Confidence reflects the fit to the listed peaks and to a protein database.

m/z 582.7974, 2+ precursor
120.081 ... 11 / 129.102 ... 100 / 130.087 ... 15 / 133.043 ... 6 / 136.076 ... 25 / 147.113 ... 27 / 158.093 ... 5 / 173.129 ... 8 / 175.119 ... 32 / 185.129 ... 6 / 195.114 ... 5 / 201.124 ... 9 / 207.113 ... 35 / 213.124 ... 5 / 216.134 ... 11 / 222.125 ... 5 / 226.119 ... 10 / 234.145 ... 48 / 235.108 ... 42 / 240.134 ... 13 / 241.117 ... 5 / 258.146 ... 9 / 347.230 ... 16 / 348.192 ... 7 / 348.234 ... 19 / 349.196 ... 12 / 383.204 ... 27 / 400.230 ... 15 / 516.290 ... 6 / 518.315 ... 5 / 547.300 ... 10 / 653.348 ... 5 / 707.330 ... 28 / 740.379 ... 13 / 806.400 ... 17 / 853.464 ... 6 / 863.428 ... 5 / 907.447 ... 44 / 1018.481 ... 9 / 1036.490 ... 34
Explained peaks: 175.119 is y1+ +R, 400.230 is y3+ +PQ, 547.300 is y4+ +F, 707.330 is y5+ +C[Carbamidomethyl], 806.400 is y6+ +V, 907.447 is y7+ +T, 1036.490 is y8+ +E, 258.146 is b2+ +KE, 158.093 is y1-NH3+, 383.204 is y3-NH3+, 1018.481 is y8-H2O+, 240.134 is b2-H2O+, 241.117 is b2-NH3+, 120.081 is Imm-F, 133.043 is Imm-C(cam)
Likeliest peptide: KETVC[Carbamidomethyl]FPQR
Certainty: confident, 99%
Formula: C50H81N15O15S; Monoisotopic mass: 1163.5757 Da; Precursor mass error: +3.9 ppm; Intensity explained: 37%; Species: Treponema denticola; Observed mass: 1163.580 Da

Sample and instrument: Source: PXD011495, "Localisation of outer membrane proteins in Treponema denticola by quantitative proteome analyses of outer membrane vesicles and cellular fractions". The analysed material came from Treponema denticola ATCC 35405. Sample conditions: strain: ATCC 35405. Proteolysis was carried out with trypsin. Measured on Q Exactive (HCD).